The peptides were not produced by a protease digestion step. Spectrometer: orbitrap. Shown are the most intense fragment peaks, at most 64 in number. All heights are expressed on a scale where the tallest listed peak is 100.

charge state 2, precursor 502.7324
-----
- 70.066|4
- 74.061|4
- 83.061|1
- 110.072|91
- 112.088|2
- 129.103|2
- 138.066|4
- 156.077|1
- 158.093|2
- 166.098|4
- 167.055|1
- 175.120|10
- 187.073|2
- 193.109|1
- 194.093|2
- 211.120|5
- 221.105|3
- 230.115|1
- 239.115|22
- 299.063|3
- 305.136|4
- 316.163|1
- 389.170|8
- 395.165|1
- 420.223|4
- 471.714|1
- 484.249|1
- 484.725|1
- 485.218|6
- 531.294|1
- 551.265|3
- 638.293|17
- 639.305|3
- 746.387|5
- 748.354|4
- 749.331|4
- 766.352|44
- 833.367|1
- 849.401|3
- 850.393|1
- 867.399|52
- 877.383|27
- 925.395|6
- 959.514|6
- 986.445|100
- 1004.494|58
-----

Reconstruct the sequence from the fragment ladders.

Precursor at m/z 502.7324 and 2+, hence neutral mass 1003.450 Da.

The y ladder begins at 19.018 (water plus a proton) and is read from the C-terminus:
y1 175.120: +156.102 = R
y(n) 420.223: +245.103 = a gap, perhaps M + N
y(n) 551.265: +131.042 = M
y(n) 638.293: +87.028 = S
y(n) 766.352: +128.059 = Q
y(n) 867.399: +101.047 = T
Step from the last y ion to MH+: 137.06 = H

So far the sequence reads HTQSM[gap 245.103]R, with masses in place of the unread parts.

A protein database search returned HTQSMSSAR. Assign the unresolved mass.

SSA weighs 245.101, for the gap of 245.103.
Calculated mass 1003.451 Da; observed 1003.450 Da.

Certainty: 99%
Fragment ions: immonium H at 110.07, y8 at 867.40, y7 at 766.35, b2 at 239.12, y6 at 638.29, y1 at 175.12, a2 at 211.12, y7-NH3 at 749.33, y7-H2O at 748.35, y4 at 420.22, immonium T at 74.06, y5 at 551.27, y8-H2O at 849.40, b2-H2O at 221.11, y1-NH3 at 158.09, immonium R-NH3 at 112.09, int. TQ at 230.12, y3-NH3 at 316.16